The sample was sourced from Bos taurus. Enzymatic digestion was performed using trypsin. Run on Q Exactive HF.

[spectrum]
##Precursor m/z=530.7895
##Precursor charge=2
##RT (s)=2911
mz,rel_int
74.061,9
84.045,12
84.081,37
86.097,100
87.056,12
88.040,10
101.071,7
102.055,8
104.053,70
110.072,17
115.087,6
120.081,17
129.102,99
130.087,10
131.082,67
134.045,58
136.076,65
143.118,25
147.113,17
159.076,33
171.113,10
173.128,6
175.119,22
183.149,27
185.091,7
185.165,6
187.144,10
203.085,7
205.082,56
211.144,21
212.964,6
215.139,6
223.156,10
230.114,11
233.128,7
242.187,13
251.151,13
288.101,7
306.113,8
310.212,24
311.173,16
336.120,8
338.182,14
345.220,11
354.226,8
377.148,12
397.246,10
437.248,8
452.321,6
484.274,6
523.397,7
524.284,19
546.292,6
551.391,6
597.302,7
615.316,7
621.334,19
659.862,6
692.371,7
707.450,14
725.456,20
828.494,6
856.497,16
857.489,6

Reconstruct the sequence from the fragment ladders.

Precursor at m/z 530.7895 and 2+, hence neutral mass 1059.564 Da.

y ions: C-terminus first, starting mass water plus a proton (19.018):
y1 134.045: +115.027 = D
y2 205.082: +71.037 = A
y3 336.120: +131.038 = M
From the last y ion to the intact peptide (MH+): 724.45 = an unresolved gap

Starting from a proton (1.007), the b series reads from the N-terminus:
b2 242.187: +241.180 = perhaps K + L/I (order unknown)
b4 452.321: +210.134 = perhaps L/I + P (order unknown)
b5 551.391: +99.070 = V
b? 725.456: +174.065 = tentatively C(+71.04), or S + S
b? 856.497: +131.041 = M
Difference between MH+ less water and the last b ion: 186.06 = perhaps W, or A + D, or E + G (order unknown)

Together the steps give <241.180><210.134>V<174.065>MAD, with each open stretch written as its mass.

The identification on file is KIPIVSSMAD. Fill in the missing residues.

Gap 241.180 -> KI (241.179)
Gap 210.134 -> PI (210.137)
Gap 174.065 -> SS (174.064)
Its calculated mass is 1059.563 Da, and the precursor gives 1059.564.

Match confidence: confident
Ion assignments: Imm-K-NH3 = 84.081, Imm-L/I = 86.097, Imm-D = 88.040, Imm-M = 104.053, y(1) = 134.045, y(2) = 205.082, b(2) = 242.187, internal SSM-H2O = 288.101, internal SSM = 306.113, internal PIV = 310.212, y(3) = 336.120, b(7)-H2O 2+ = 354.226, internal SSMA = 377.148, internal PIVS = 397.246, b(4) = 452.321, internal PIVSS = 484.274, a(5) = 523.397, b(5) = 551.391, internal PIVSSM = 615.316, b(7)-H2O = 707.450, b(7) = 725.456, b(8) = 856.497